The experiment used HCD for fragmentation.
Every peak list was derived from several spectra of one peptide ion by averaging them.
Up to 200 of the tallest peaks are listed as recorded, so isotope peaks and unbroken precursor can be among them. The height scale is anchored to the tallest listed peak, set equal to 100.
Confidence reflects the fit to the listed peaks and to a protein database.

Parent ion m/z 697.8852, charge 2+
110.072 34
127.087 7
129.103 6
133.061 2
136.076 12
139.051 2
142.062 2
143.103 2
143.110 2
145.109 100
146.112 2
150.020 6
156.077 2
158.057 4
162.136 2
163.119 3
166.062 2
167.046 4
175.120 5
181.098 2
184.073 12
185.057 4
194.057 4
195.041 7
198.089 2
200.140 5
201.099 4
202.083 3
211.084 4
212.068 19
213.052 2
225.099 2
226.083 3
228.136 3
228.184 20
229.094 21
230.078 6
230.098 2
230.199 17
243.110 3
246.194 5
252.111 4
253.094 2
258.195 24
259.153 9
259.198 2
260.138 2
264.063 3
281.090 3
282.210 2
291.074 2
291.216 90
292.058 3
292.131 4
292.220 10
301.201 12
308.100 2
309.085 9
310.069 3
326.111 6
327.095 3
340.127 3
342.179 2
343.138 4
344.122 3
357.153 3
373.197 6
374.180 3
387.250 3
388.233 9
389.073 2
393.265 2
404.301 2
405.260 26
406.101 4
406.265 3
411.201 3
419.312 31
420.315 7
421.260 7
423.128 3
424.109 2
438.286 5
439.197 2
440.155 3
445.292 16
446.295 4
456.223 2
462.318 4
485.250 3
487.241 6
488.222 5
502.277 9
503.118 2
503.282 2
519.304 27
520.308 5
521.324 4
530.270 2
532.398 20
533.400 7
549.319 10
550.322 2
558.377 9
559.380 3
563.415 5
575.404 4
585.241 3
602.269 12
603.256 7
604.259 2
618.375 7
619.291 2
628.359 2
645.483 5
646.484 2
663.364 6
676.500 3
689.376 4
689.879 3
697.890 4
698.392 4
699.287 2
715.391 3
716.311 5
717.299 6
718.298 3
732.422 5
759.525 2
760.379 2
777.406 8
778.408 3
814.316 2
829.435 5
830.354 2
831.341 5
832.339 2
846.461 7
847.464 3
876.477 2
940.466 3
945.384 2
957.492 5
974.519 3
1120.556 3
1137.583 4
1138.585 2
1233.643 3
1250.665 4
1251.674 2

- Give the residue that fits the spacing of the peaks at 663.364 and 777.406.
  Gap 114.042: asparagine (N), residue mass 114.043.

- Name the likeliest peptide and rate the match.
  * (itraq4)-LYQNNVNNK(itraq4) | 99%

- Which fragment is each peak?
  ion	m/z
y_1	291.216
y_2	405.260
y_3	519.304
y_4	618.375
y_5	732.422
y_6	846.461
y_7	974.519
y_8	1137.583
b_1	258.195
b_2	421.260
b_3	549.319
b_4	663.364
b_5	777.406
b_6	876.477
y_2-H2O	387.250
y_2-NH3	388.233
y_3-NH3	502.277
y_5-NH3	715.391
y_6-NH3	829.435
y_7-NH3	957.492
y_8-NH3	1120.556
b_5-NH3	760.379
a_1	230.199
a_2	393.265
a_3	521.324
precursor-NH3 2+	689.376
precursor 2+	697.890
internal-QNN	357.153
internal-QNNV	456.223
Imm-Y	136.076
whole tag	145.109
whole tag 13C	146.112
b_1 13C	259.198
y_1 13C	292.220
y_2 13C	406.265
y_3-NH3 13C	503.282
y_3 13C	520.308
b_3 13C	550.322
precursor-NH3 2+ 13C	689.879
precursor 2+ 13C	698.392
b_5 13C	778.408
y_6 13C	847.464
y_8 13C	1138.585

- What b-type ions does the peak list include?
  b1, b2, b3, b4, b5 and b6.

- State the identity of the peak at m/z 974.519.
  The signal at m/z 974.519 is annotated y_7: the last 7 residues (QNNVNNK), charge 1+.

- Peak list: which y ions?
  y1, y2, y3, y4, y5, y6, y7 and y8.